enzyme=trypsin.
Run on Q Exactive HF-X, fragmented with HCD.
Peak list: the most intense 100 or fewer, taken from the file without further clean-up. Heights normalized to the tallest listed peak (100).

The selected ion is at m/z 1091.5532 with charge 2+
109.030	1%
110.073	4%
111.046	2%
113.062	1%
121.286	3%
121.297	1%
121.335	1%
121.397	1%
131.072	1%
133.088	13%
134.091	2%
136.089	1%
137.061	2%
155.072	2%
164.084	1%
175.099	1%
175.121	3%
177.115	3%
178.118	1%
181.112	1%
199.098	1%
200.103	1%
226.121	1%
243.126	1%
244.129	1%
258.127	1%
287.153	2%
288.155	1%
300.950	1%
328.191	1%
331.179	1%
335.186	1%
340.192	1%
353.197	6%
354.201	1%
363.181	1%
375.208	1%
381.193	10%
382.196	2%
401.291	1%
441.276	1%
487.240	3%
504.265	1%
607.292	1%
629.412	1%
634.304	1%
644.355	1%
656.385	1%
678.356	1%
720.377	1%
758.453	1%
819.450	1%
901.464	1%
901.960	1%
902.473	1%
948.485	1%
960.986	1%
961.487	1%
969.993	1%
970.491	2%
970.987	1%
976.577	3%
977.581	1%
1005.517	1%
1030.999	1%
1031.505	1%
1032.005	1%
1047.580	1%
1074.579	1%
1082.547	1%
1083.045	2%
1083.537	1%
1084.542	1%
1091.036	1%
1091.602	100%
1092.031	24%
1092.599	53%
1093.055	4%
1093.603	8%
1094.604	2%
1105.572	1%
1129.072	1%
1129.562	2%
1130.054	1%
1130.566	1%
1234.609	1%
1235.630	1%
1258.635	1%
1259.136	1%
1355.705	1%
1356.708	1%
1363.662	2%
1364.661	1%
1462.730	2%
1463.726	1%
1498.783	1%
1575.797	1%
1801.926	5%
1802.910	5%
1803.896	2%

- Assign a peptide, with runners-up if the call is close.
  ATAHPEIVEETMDEVELLR (prob. 0.99)

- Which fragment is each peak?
  175.12,y1
401.29,y3
629.41,y5
758.45,y6
1105.57,y9
1234.61,y10
1363.66,y11
1462.73,y12
1575.80,y13
1801.93,y15
901.46,y15++
969.99,y16++
1005.52,y17++
381.19,b4
607.29,b6
720.38,b7
819.45,b8
948.49,b9
960.99,y16-H2O++
961.49,y16-NH3++
226.12,b3-H2O
363.18,b4-H2O
353.20,a4
1082.55,parent-H2O++
340.19,int. PEI
110.07,Imm-H
354.20,a4 iso1
382.20,b4 iso1
901.96,y15++ iso1
970.49,y16++ iso1
970.99,y16++ iso2
1083.05,parent-H2O++ iso1
1083.54,parent-H2O++ iso2
1364.66,y11 iso1
1463.73,y12 iso1

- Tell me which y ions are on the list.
  y1, y3, y5, y6, y9, y10, y11, y12, y13, y15, y16 and y17.

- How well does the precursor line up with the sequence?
  The error is +13.5 ppm, given a calculated m/z of 1091.5385.